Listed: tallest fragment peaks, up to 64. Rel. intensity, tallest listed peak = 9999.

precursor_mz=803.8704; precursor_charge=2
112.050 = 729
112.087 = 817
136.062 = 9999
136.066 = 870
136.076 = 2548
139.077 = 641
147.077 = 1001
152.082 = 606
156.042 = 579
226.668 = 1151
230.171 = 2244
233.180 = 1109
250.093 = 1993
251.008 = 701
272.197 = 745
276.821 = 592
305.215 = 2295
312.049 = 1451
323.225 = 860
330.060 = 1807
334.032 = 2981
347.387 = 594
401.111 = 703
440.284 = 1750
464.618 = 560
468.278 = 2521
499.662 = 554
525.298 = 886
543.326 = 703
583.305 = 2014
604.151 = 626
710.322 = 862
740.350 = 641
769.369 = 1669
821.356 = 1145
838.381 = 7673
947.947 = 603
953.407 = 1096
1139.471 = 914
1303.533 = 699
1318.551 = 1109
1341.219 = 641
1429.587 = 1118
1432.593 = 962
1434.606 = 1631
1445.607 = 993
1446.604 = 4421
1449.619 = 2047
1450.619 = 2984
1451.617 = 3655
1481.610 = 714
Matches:
#1 [TMTpro]-YGEDNRGYGGSQ, 0.75
Precursor neutral mass: 1605.726 Da
Fragment ions:
147.077  y1
838.381  y8
953.407  y9
1139.471  y11
468.278  b1
525.298  b2
769.369  b4
821.356  y8-NH3
440.284  a1
112.087  imm(R-NH3)
136.076  imm(Y)
305.215  intact tag

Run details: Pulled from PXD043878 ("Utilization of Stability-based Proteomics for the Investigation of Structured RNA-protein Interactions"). Material from Homo sapiens was analysed. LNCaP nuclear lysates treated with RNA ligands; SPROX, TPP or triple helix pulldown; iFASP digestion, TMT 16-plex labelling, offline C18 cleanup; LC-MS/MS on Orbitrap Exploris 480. Sample details: strain: LNCaP; material: nuclear lysate. Digestion of the proteins employed trypsin. The instrument in this experiment was Orbitrap Exploris 480; ions were fragmented by HCD.